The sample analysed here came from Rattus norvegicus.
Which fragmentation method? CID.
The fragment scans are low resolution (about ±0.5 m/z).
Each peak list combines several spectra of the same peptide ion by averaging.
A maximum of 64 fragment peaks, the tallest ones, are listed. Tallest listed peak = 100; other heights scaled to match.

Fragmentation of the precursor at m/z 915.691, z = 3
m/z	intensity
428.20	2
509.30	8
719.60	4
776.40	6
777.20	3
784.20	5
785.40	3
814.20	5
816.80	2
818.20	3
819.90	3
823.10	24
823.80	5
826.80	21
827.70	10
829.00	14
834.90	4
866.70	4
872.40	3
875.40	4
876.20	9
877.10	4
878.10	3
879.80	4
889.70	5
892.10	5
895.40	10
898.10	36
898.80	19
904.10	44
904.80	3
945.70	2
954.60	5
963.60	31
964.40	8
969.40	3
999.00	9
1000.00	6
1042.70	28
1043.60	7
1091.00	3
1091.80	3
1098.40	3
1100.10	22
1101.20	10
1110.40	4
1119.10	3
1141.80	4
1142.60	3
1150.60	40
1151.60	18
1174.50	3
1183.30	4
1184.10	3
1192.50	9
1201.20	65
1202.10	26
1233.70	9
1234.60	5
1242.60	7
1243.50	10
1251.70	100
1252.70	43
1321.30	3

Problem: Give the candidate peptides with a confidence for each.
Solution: NETTTDSASSVTNSHDENAC(cam)DSSC(cam)R
Chance of being right: 99%

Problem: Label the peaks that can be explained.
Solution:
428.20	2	none
509.30	8	y4
719.60	4	none
776.40	6	y13 2+
777.20	3	none
784.20	5	y6
785.40	3	none
814.20	5	none
816.80	2	none
818.20	3	none
819.90	3	none
823.10	24	none
823.80	5	none
826.80	21	y14 2+
827.70	10	none
829.00	14	y23-H2O 3+ or y23-NH3 3+
834.90	4	none
866.70	4	none
872.40	3	none
875.40	4	none
876.20	9	y15 2+
877.10	4	none
878.10	3	none
879.80	4	none
889.70	5	none
892.10	5	none
895.40	10	none
898.10	36	none
898.80	19	none
904.10	44	none
904.80	3	none
945.70	2	none
954.60	5	none
963.60	31	y17 2+
964.40	8	none
969.40	3	y8
999.00	9	y18 2+
1000.00	6	none
1042.70	28	y19 2+
1043.60	7	none
1091.00	3	none
1091.80	3	none
1098.40	3	y9
1100.10	22	y20 2+
1101.20	10	none
1110.40	4	none
1119.10	3	b21 2+
1141.80	4	none
1142.60	3	none
1150.60	40	y21 2+
1151.60	18	none
1174.50	3	none
1183.30	4	none
1184.10	3	none
1192.50	9	none
1201.20	65	y22 2+
1202.10	26	none
1233.70	9	none
1234.60	5	none
1242.60	7	none
1243.50	10	none
1251.70	100	y23 2+
1252.70	43	none
1321.30	3	none

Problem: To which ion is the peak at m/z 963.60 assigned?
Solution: m/z 963.60 is labelled y17 2+, which refers to the last 17 residues (SSVTNSHDENACDSSCR), charge 2+.